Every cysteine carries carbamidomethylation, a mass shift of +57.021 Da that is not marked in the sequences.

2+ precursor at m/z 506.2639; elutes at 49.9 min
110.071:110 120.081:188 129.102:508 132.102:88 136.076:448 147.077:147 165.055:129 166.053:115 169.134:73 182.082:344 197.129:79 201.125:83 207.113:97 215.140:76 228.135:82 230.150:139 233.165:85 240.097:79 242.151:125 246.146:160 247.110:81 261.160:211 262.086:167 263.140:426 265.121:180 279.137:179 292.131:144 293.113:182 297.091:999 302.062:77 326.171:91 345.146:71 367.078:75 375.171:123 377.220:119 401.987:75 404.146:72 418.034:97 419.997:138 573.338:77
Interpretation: TKFPVEQY
Match confidence: 0.98
Other contenders: none found
Chemical formula: C48H70N10O14; Theoretical neutral mass: 1010.5073 Da; Precursor mass error: +5.9 ppm; Bonds covered: 4 of 7; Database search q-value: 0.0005; Source protein: Translin (tsn, Q4V9N1); Protein positions: 77-84; Order taken from the database: T1-K2, P4-V5, E6-Q7
Ions assigned: 182.082: y1; 230.150: b2; 377.220: b3; 573.338: b5; 292.131: y2-H2O; 293.113: y2-NH3; 326.171: int(PVE); 120.081: immonium F; 136.076: immonium Y

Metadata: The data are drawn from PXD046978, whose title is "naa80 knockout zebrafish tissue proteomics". The sample was taken from Danio rerio. Sample details: material: gut; genotype: wild type. Digestion enzyme: trypsin. Measured on Orbitrap Exploris 480 (HCD).